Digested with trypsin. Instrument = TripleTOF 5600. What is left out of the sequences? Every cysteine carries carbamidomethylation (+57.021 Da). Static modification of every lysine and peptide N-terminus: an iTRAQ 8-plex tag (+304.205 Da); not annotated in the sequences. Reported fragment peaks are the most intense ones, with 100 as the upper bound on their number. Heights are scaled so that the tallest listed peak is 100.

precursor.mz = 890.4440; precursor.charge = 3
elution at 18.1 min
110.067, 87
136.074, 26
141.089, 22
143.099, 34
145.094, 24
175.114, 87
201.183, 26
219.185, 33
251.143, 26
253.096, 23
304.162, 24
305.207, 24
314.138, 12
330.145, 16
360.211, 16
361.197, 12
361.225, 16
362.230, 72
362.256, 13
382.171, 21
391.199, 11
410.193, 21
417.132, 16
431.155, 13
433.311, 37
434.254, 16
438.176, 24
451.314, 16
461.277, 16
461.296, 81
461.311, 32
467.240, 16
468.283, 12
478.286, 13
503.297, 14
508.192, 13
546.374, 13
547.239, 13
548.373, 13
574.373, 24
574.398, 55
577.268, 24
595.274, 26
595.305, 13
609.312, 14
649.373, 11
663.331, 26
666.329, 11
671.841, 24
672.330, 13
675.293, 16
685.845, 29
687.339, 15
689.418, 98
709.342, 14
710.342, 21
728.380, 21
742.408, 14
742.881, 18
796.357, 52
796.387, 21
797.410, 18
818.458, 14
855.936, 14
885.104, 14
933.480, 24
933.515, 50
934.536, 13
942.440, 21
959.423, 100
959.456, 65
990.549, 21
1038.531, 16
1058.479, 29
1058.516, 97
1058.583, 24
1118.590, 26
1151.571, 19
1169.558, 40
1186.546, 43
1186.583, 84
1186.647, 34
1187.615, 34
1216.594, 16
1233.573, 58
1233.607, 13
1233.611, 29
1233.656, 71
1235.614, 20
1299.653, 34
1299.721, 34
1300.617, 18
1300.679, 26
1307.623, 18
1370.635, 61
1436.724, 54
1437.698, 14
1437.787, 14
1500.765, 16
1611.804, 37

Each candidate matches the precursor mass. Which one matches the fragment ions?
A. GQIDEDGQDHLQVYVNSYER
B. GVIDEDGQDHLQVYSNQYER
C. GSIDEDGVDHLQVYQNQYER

Candidate B.

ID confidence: very strong
Explained peaks:
m/z 304.16: y2 +ER
m/z 595.27: y4 +QY
m/z 796.36: y6 +SN
m/z 959.42: y7 +Y
m/z 1058.48: y8 +V
m/z 1186.55: y9 +Q
m/z 1299.65: y10 +L
m/z 362.23: b1 +G
m/z 461.30: b2 +V
m/z 574.40: b3 +I
m/z 689.42: b4 +D
m/z 818.46: b5 +E
m/z 933.48: b6 +D
m/z 1233.57: b9 +GQD
m/z 1370.64: b10 +H
m/z 1611.80: b12 +LQ
m/z 855.94: b13²⁺ +V
m/z 577.27: y4-H2O
m/z 710.34: y11-NH3²⁺
m/z 433.31: a2
m/z 391.20: QVY internal
m/z 438.18: GQDH internal
m/z 136.07: immonium Y